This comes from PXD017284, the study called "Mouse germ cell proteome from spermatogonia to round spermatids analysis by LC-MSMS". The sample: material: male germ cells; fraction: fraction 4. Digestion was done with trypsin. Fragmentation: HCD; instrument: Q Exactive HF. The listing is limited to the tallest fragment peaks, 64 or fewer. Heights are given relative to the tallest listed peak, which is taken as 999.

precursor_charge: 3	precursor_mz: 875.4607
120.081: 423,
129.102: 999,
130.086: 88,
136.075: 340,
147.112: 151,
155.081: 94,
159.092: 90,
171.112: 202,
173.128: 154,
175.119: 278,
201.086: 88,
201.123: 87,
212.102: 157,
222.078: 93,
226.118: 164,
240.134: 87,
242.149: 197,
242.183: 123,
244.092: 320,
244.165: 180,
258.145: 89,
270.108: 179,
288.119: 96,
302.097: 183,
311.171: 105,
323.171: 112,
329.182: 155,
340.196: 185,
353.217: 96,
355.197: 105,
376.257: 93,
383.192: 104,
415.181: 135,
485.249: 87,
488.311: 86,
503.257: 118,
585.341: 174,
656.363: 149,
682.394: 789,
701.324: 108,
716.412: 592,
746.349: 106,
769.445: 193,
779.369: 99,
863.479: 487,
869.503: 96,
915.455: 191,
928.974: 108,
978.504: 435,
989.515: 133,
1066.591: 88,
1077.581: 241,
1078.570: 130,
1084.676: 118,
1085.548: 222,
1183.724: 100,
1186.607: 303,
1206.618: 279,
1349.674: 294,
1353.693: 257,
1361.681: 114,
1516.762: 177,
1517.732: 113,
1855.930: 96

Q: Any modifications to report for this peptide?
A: Modifications to report: none.

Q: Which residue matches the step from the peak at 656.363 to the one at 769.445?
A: It works out to 113.082, which fits leucine or isoleucine (L/I) (residue mass 113.084).

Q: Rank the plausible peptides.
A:
- LKDEGLLPNKYFEVDFPMIVTR (0.99)

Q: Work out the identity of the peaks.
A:
mz,ion
175.119,y1
488.311,y4
716.412,y6
863.479,y7
978.504,y8
1077.581,y9
1206.618,y10
1353.693,y11
1516.762,y12
1855.930,y15
242.183,b2
656.363,b6
769.445,b7
302.097,DEG internal
340.196,PNK internal
415.181,DEGL internal
779.369,PNKYFE internal
120.081,Imm-F
136.075,Imm-Y

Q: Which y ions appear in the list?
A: y1, y4, y6, y7, y8, y9, y10, y11, y12 and y15.

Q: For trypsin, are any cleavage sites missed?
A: missed=2; after K2 and K10.